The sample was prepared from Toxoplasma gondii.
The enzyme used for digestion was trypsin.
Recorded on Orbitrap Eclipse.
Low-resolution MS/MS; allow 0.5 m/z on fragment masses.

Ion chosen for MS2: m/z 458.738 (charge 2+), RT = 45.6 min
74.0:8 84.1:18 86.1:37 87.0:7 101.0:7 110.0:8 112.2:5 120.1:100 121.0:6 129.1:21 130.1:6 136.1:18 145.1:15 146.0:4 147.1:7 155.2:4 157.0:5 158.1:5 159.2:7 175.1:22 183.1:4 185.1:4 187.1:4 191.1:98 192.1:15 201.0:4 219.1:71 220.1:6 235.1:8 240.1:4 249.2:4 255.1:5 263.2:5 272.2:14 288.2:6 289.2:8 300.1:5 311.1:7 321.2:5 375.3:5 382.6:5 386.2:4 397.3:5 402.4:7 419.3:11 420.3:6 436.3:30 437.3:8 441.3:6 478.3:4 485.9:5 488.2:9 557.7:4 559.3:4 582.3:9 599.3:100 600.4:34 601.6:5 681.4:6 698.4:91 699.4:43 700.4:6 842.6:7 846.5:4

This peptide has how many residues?
It contains 7 residues.

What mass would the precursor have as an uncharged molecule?
It is 915.461 Da, since (m/z − 1.00728) × 2 gives that value.

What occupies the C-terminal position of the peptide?
R, arginine.

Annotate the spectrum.
175.1 y1 +R, 289.2 y2 +N, 436.3 y3 +F, 599.3 y4 +Y, 698.4 y5 +V, 219.1 b2 +AF, 158.1 y1-NH3, 272.2 y2-NH3, 419.3 y3-NH3, 582.3 y4-NH3, 681.4 y5-NH3, 201.0 b2-H2O, 191.1 a2, 120.1 immonium F, 136.1 immonium Y, 437.3 y3 iso1, 600.4 y4 iso1, 699.4 y5 iso1

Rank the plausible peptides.
AFVYFNR - 0.99

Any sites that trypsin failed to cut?
Missed sites: 0.